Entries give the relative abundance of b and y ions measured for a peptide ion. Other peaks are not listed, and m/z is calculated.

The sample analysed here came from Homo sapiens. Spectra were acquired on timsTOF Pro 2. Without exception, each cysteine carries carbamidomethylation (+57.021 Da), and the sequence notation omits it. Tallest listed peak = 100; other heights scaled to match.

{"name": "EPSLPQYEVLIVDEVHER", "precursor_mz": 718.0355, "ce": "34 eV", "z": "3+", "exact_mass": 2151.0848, "ions": {"604.835": [100.0, "y10 2+"], "863.444": [61.0, "y14 2+"], "442.217": [55.0, "y7 2+"], "441.220": [50.0, "y3"], "883.427": [49.0, "y7"], "498.759": [45.0, "y8 2+"], "540.289": [43.0, "y4"], "814.918": [40.0, "y13 2+"], "944.436": [40.0, "b8"], "963.502": [37.0, "y16 2+"], "784.358": [36.0, "y6"], "815.393": [26.0, "b7"], "996.511": [25.0, "y8"], "669.331": [24.0, "y5"], "314.135": [23.0, "b3"], "1109.595": [22.0, "y9"], "1208.663": [22.0, "y10"], "919.986": [11.0, "y15 2+"], "227.103": [10.0, "b2"], "1043.504": [10.0, "b9"]}}

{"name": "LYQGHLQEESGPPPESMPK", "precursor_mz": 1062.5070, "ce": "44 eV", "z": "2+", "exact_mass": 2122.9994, "ions": {"244.166": [100.0, "y2"], "375.206": [83.1, "y3"], "599.294": [76.3, "b5"], "882.439": [69.5, "y8"], "462.235": [62.7, "b4"], "785.386": [44.1, "y7"], "840.436": [42.4, "b7"], "969.479": [40.7, "b8"], "1026.492": [33.9, "y10"], "462.238": [18.6, "y4"], "712.378": [18.6, "b6"], "277.155": [16.9, "b2"]}}

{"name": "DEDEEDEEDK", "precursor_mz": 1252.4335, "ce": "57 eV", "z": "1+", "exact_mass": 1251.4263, "ions": {"245.077": [100.0, "b2"], "862.258": [88.9, "b7"], "618.189": [86.7, "b5"], "360.104": [68.9, "b3"], "893.337": [57.8, "y7"], "635.252": [48.9, "y5"], "391.182": [46.7, "y3"], "1137.407": [44.4, "y9"], "733.216": [24.4, "b6"], "1106.328": [22.2, "b9"]}}

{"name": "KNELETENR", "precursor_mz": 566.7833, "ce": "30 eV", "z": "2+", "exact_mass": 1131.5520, "ions": {"372.188": [100.0, "b3"], "289.162": [79.5, "y2"], "519.252": [66.3, "y4"], "890.421": [63.9, "y7"], "614.314": [54.2, "b5"], "648.295": [53.0, "y5"], "1004.464": [50.6, "y8"], "485.272": [49.4, "b4"], "761.379": [49.4, "y6"], "715.362": [27.7, "b6"]}}

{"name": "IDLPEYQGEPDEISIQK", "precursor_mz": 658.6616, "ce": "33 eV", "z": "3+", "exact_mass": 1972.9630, "ions": {"929.494": [100.0, "y8"], "342.202": [62.4, "b3"], "832.441": [61.5, "y7"], "465.251": [60.5, "y8 2+"], "588.372": [50.4, "y5"], "916.441": [43.1, "b8"], "703.844": [42.2, "y12 2+"], "731.361": [33.9, "b6"], "816.891": [33.9, "y14 2+"], "558.283": [31.2, "y10 2+"], "275.171": [26.6, "y2"], "229.118": [23.9, "b2"], "568.298": [23.9, "b5"], "439.255": [22.9, "b4"], "873.433": [22.0, "y15 2+"], "717.414": [20.2, "y6"], "475.287": [10.1, "y4"], "388.255": [9.2, "y3"], "622.312": [9.2, "y11 2+"]}}

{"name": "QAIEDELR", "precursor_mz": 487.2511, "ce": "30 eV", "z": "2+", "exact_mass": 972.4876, "ions": {"532.273": [100.0, "y4"], "417.246": [57.7, "y3"], "661.315": [31.8, "y5"], "288.203": [27.1, "y2"], "845.436": [24.7, "y7"], "774.399": [11.8, "y6"]}}

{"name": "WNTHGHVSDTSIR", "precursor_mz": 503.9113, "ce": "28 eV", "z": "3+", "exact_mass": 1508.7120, "ions": {"678.342": [100.0, "y6"], "288.203": [84.6, "y2"], "554.778": [58.0, "y10 2+"], "476.283": [48.7, "y4"], "777.410": [45.6, "y7"], "662.324": [41.0, "y12 2+"], "568.249": [30.8, "b10 2+"], "457.738": [28.2, "y8 2+"], "591.310": [28.2, "y5"], "605.302": [25.6, "y11 2+"], "460.212": [24.6, "b8 2+"], "367.162": [22.0, "b6 2+"], "914.469": [21.0, "y8"], "539.236": [19.5, "b4"], "402.177": [17.9, "b3"], "668.307": [16.9, "b12 2+"], "971.490": [6.2, "y9"], "375.235": [5.6, "y3"], "733.316": [5.1, "b6"]}}

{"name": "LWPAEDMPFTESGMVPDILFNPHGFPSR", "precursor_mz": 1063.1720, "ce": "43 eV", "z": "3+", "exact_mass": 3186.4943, "ions": {"843.371": [100.0, "b7"], "863.940": [80.2, "y15 2+"], "456.228": [79.0, "y8 2+"], "597.303": [77.8, "b5"], "748.886": [71.6, "y13 2+"], "399.206": [62.9, "y7 2+"], "1173.073": [62.9, "y21 2+"], "300.171": [60.5, "b2"], "1341.622": [60.5, "b24 2+"], "798.420": [59.3, "y14 2+"], "359.204": [56.8, "y3"], "397.223": [51.9, "b3"], "1444.673": [51.9, "y26 2+"], "1000.488": [50.6, "y18 2+"], "1238.593": [50.6, "y22 2+"], "712.330": [48.1, "b6"], "892.451": [48.1, "y16 2+"], "563.294": [43.2, "y5"], "797.405": [33.3, "y7"], "1396.146": [28.4, "y25 2+"], "1051.012": [27.1, "y19 2+"], "700.359": [12.3, "y12 2+"], "911.448": [12.3, "y8"]}}